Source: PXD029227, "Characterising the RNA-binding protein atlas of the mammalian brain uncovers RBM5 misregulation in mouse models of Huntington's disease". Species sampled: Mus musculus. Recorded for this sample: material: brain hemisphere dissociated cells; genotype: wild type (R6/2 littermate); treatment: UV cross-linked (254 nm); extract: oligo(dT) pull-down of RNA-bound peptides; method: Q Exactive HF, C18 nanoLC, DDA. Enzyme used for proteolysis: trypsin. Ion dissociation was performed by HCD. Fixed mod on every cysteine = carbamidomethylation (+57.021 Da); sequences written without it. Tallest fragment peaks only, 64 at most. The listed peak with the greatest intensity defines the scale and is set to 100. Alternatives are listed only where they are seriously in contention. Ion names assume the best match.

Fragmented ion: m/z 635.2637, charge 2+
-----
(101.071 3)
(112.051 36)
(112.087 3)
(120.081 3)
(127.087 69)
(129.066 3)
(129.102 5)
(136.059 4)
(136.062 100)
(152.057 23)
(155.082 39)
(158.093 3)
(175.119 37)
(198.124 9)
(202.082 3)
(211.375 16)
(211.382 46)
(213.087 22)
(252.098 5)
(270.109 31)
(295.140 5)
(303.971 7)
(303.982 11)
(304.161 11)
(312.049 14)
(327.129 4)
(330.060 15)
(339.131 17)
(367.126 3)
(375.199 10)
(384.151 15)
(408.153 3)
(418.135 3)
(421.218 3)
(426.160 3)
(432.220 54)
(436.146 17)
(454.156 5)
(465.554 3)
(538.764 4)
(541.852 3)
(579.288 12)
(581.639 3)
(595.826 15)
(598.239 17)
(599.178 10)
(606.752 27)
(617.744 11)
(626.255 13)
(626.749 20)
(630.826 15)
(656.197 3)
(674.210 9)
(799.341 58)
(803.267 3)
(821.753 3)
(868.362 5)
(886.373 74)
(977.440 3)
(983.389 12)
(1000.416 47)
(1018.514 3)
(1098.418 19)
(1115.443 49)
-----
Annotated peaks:
| m/z | ion |
|---|---|
| 175.119 | y1 +R |
| 304.161 | y2 +E |
| 375.199 | y3 +A |
| 432.220 | y4 +G |
| 579.288 | y5 +F |
| 799.341 | y7 +M[Dioxidation]G |
| 886.373 | y8 +S |
| 1000.416 | y9 +N |
| 1115.443 | y10 +D |
| 606.752 | y11++ +P |
| 155.082 | b2 +GP |
| 270.109 | b3 +D |
| 384.151 | b4 +N |
| 158.093 | y1-NH3 |
| 868.362 | y8-H2O |
| 983.389 | y9-NH3 |
| 1098.418 | y10-NH3 |
| 598.239 | y11-NH3++ |
| 252.098 | b3-H2O |
| 367.126 | b4-NH3 |
| 454.156 | b5-NH3 |
| 674.210 | b7-NH3 |
| 127.087 | a2 |
| 626.255 | p-H2O++ |
| 626.749 | p-NH3++ |
| 101.071 | GA-CO internal |
| 129.066 | GA internal |
| 202.082 | NS internal |
| 213.087 | PD internal |
| 327.129 | PDN internal |
| 112.087 | immonium R-NH3 |
| 120.081 | immonium F |
Best hit: GPDNSM[Dioxidation]GFGAER
Reliability: fairly high, 85%
Modifications: dioxidation on M6
Formula: C50H76N16O21S
Matched intensity: 62%
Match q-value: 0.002
Protein match: Cold shock domain-containing protein E1 (Csde1, Q91W50)
Protein positions: 778-789
Observed mass: 1268.513 Da